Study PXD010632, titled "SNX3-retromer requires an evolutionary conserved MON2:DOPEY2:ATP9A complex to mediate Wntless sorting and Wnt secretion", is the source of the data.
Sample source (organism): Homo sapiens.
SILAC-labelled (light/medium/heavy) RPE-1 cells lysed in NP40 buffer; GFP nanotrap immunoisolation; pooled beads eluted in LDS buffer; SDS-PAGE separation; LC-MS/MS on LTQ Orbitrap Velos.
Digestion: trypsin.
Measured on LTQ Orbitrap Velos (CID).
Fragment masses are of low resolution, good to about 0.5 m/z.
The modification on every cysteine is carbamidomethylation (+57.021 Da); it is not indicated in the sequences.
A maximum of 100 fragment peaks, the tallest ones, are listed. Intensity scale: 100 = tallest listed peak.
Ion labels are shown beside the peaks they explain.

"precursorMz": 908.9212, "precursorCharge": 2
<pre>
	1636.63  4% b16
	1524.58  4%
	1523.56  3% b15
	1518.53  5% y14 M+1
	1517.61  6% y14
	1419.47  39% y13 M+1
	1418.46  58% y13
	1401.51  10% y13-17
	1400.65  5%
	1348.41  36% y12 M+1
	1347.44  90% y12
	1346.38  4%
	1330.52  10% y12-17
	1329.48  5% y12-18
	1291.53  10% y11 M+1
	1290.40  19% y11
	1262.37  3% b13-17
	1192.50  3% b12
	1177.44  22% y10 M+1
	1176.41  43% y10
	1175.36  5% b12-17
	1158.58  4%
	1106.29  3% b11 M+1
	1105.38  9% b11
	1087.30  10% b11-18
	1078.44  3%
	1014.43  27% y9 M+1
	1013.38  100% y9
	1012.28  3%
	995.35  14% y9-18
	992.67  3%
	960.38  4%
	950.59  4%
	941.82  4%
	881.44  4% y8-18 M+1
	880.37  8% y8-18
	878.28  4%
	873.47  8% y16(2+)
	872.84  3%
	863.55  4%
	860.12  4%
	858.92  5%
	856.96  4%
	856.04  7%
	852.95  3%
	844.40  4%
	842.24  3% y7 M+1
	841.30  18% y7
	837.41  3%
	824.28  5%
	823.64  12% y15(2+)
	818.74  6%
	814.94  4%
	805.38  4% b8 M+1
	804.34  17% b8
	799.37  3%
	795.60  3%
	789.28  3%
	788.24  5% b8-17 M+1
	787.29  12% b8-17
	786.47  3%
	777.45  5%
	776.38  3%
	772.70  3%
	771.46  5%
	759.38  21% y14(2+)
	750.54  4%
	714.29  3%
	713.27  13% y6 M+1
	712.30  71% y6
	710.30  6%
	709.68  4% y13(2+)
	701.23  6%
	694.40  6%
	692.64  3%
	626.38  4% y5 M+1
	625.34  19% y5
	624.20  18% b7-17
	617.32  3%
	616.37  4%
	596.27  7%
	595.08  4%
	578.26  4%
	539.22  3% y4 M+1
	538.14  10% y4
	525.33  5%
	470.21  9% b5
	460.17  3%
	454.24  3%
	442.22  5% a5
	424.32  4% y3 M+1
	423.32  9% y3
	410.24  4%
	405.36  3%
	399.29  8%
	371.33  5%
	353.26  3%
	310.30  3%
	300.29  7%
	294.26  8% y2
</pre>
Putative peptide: AVEVAGNYDGESSDELR(+6.02) (99%)
Molecular formula: C68[13C]6H115N21O32; Mass error: +3.3 ppm; Explained intensity: 79%; Source protein: Serine-protein kinase ATM (ATM, Q13315); Residues: 2364-2380; Observed mass: 1815.828 Da